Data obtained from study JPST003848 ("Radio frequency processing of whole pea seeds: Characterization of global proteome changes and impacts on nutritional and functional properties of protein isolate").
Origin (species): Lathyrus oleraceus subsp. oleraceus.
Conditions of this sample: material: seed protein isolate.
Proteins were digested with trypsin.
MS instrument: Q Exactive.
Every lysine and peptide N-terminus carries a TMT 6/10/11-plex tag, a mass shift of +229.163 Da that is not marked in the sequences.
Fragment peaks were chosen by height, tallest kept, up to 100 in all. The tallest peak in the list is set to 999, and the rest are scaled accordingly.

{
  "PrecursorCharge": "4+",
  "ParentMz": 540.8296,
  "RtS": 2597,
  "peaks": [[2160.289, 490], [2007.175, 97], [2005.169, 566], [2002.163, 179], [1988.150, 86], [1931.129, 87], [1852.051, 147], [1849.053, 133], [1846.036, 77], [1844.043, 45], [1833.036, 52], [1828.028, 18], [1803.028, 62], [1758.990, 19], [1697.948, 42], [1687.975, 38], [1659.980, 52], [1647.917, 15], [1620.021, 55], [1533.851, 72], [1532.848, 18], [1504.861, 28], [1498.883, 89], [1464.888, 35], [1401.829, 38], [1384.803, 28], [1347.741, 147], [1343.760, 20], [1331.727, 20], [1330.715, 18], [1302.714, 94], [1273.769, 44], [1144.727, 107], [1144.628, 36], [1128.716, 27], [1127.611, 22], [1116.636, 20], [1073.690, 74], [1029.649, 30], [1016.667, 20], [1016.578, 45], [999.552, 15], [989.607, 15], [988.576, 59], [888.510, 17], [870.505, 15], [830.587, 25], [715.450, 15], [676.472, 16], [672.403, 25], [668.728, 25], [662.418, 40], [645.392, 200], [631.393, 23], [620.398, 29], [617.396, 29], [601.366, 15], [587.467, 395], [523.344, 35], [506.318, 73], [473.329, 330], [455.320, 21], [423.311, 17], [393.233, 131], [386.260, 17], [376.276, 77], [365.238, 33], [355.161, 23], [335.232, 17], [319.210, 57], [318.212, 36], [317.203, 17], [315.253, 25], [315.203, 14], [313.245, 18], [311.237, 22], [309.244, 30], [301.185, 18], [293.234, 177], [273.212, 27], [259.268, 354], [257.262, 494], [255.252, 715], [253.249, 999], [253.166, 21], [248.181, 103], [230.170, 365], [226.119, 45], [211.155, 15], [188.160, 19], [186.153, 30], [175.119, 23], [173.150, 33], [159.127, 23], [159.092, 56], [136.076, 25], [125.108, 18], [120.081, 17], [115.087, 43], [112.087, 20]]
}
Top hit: YLRPQEAGWKPK (confident)
Modified residues: only the fixed ones
Precursor mass error: +3.2 ppm
Share of listed intensity explained: 31%
Cleavages seen: 11 of 11
Organism: Pisum sativum
Measured neutral mass: 2159.289 Da
Order taken from the database: none
Annotation: 376.276 y1, 473.329 y2, 830.587 y3, 1016.667 y4, 1073.690 y5, 1144.727 y6, 1273.769 y7, 1401.829 y8, 1498.883 y9, 393.233 b1, 506.318 b2, 662.418 b3, 1016.578 b6, 1144.628 b8, 1330.715 b9, 1687.975 b10, 455.320 y2-H2O, 1384.803 y8-NH3, 645.392 b3-NH3, 870.505 b5-NH3, 999.552 b6-NH3, 1127.611 b8-NH3, 365.238 a1, 988.576 a6, 1116.636 a8, 1302.714 a9, 1659.980 a10, 2160.289 precursor, 112.087 immonium R-NH3, 136.076 immonium Y, 159.092 immonium W, 230.170 cleaved tag, 1331.727 b9 isotope